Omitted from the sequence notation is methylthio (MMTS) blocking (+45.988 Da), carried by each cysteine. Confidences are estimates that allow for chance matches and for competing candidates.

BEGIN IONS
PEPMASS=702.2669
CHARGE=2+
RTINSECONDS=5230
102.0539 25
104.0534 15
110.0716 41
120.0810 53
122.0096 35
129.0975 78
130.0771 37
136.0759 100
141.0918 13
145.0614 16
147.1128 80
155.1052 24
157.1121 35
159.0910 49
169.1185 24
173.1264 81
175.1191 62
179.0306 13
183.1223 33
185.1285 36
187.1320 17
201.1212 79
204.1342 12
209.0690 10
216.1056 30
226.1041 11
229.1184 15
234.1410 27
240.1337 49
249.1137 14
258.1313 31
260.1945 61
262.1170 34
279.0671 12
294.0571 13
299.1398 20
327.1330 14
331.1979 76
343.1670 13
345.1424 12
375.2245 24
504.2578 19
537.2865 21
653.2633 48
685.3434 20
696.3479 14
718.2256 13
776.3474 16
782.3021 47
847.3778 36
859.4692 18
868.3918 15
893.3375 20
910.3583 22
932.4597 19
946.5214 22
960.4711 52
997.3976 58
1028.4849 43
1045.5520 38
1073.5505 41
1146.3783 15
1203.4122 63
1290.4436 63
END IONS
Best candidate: LSGCSQECEDLK
ID confidence: 99%
Other candidates: none found
Mods: only the fixed ones | Formula: C53H90N14O22S4 | Monoisotopic mass: 1402.5237 Da | Precursor error: -3.2 ppm | Cleavages seen: 11 of 11 | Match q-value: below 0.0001 | Protein match: Low-density lipoprotein receptor-related protein 1 (LRP1, P98157) | Residues: 2946-2957 | Protein's organism: Gallus gallus | Measured neutral mass: 1402.519 Da | Order not shown by the fragments: none
Assignments: {"imm E": 102.0539, "y(1)": 147.1128, "a(2)": 173.1264, "b(2)": 201.1212, "b(3)-H2O": 240.1337, "y(2)": 260.1945, "int. SGC": 294.0571, "y(3)": 375.2245, "y(4)": 504.2578, "y(5)": 653.2633, "y(6)": 782.3021, "y(7)-NH3": 893.3375, "y(7)": 910.3583, "y(8)": 997.3976, "y(9)": 1146.3783, "y(10)": 1203.4122, "y(11)": 1290.4436}

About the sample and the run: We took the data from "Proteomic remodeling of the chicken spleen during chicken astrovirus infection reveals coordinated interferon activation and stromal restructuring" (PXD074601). The sample was sourced from Gallus gallus. Conditions of this sample: strain: specific-pathogen-free White Leghorn; material: spleen; time: 4 days post-infection. Proteins were digested with trypsin. Mass spectrometer: Q Exactive.